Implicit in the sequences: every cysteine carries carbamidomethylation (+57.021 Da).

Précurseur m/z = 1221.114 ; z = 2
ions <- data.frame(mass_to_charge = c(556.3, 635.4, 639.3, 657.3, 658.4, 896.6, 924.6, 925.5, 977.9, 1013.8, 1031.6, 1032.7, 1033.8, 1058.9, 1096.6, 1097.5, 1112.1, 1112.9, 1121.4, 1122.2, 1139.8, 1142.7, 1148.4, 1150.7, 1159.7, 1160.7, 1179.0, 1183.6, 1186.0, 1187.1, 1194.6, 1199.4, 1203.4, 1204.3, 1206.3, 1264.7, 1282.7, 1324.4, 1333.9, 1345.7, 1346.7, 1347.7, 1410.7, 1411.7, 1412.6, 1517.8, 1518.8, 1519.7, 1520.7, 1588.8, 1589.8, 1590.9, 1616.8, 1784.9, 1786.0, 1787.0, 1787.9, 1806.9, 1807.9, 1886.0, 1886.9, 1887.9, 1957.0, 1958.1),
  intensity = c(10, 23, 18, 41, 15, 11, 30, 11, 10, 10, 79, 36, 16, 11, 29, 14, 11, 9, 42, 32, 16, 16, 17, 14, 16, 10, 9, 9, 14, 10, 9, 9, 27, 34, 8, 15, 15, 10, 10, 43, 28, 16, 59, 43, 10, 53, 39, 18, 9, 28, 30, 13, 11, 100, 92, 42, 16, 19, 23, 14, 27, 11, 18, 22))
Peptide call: AEHFATPAVGDSVQPSLVWSSQK - firm
Modified residues: none | Chemical formula: C109H165N29O35 | Bond coverage: 11 of 22 | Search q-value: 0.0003 | From protein: RAB11-binding protein RELCH (Relch, Q148V7) | Residues: 392-414 | Organism: Mus musculus | Observed mass: 2440.213 Da | Stretches of unproven order: A1-E2, H3-F4, P7-A8, G10-D11, P15-V18, W19-K23
Ions assigned: 556.3: b5; 635.4: y5; 639.3: b6-H2O; 657.3: b6; 658.4: b6+i; 924.6: b9; 925.5: b9+i; 1031.6: y9; 1032.7: y9+i; 1096.6: b11; 1097.5: b11+i; 1121.4: y21²⁺; 1142.7: y10-NH3; 1159.7: y10; 1160.7: y10+i; 1183.6: b12; 1264.7: b13-H2O; 1282.7: b13; 1345.7: y12; 1346.7: y12+i; 1410.7: b14; 1411.7: b14+i; 1517.8: y14; 1518.8: y14+i; 1616.8: y15; 1784.9: y17; 1786.0: y17+i; 1806.9: b18; 1807.9: b18+i; 1886.0: y18; 1957.0: y19; 1958.1: y19+i

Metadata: Material from Mus musculus was analysed. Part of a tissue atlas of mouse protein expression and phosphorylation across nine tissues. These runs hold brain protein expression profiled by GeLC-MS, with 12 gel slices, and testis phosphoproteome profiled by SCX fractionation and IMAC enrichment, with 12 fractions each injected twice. The sample: run type: fraction series; material: brain; extract: whole proteome, in-gel tryptic digest; fraction: 4. Enzyme used for proteolysis: trypsin. MS/MS on LTQ Orbitrap, fragmentation by CID. MS2 resolution: low (0.5 m/z tolerance).